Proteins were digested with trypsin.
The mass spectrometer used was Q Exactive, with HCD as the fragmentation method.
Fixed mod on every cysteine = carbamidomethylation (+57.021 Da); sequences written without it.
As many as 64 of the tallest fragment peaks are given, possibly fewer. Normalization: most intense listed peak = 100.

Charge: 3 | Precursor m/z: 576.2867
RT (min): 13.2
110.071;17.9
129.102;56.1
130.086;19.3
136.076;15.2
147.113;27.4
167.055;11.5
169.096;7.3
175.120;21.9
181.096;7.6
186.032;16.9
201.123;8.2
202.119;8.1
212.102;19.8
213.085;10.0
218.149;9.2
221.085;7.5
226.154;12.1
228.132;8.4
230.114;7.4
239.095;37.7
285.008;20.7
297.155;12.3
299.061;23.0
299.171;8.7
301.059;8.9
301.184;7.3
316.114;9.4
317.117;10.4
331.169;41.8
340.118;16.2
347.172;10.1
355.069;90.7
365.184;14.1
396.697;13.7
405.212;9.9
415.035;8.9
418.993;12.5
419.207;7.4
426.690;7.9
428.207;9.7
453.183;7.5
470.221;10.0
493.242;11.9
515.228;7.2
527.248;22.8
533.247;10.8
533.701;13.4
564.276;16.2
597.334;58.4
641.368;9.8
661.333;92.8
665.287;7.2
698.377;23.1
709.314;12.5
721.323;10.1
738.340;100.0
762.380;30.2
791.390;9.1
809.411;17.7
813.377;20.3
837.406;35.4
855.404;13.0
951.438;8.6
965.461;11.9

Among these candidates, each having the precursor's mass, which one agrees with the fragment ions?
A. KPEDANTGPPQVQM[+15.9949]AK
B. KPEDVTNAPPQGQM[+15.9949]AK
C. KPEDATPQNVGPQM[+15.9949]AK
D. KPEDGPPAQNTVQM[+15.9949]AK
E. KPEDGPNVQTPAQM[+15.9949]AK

E.

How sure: 99%
Identified fragments:
738.340 → b7
661.333 → y6
597.334 → y6-CH4SO
129.102 → y1-H2O
331.169 → y6 2+
837.406 → b8
762.380 → y7
147.113 → y1
698.377 → y7-CH4SO
527.248 → b5
130.086 → y1-NH3
809.411 → a8
564.276 → y5
365.184 → y3
297.155 → internal PAQ
226.154 → b2
493.242 → y4
965.461 → b9
347.172 → y3-H2O
470.221 → b4
218.149 → y2
299.171 → y6-CH4SO 2+
201.123 → y2-NH3
419.207 → b8 2+
169.096 → b3-H2O 2+
301.184 → y3-CH4SO
515.228 → internal PAQM[+15.9949]A